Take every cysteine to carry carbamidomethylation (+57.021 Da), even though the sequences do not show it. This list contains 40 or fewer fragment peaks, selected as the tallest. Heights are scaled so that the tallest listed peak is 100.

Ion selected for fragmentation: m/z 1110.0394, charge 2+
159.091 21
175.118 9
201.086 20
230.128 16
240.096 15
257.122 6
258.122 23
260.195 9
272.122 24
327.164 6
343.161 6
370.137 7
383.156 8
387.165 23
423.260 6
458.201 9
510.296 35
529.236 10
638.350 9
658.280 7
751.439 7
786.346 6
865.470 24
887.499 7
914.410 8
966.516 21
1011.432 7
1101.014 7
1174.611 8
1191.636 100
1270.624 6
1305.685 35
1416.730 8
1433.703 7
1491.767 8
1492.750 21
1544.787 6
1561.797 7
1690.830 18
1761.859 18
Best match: WAEAAEQQNPQTNLQSYLK (confident, 99%)
Modifications: none | Formula: C97H147N27O33 | Theoretical neutral mass: 2218.0655 Da | Precursor mass error: -0.5 ppm | Matched intensity: 85% | Protein's organism: Phaeodactylum tricornutum | Residues the ladder does not order: W1-A2, P10-Q11, L18-K19
Assignments:
mz,ion
159.091,imm(W)
201.086,internal-AE
230.128,a2
257.122,internal-QQ
258.122,b2
260.195,y2
272.122,internal-AEA
327.164,internal-PQT
343.161,internal-AEAA
387.165,b3
423.260,y3
458.201,b4
510.296,y4
529.236,b5
638.350,y5
658.280,b6
751.439,y6
786.346,b7
865.470,y7
914.410,b8
966.516,y8
1011.432,b9-17
1101.014,precursor-18^2
1174.611,y10-17
1191.636,y10
1305.685,y11
1416.730,y12-17
1544.787,y13-17
1561.797,y13
1690.830,y14
1761.859,y15

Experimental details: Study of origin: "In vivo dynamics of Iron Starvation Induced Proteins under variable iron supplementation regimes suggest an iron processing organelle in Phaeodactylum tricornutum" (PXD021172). The origin of the sample is Phaeodactylum tricornutum. Conditions of this sample: material: cells. The proteins had been digested by trypsin. Mass spectrometer used: Q Exactive Plus.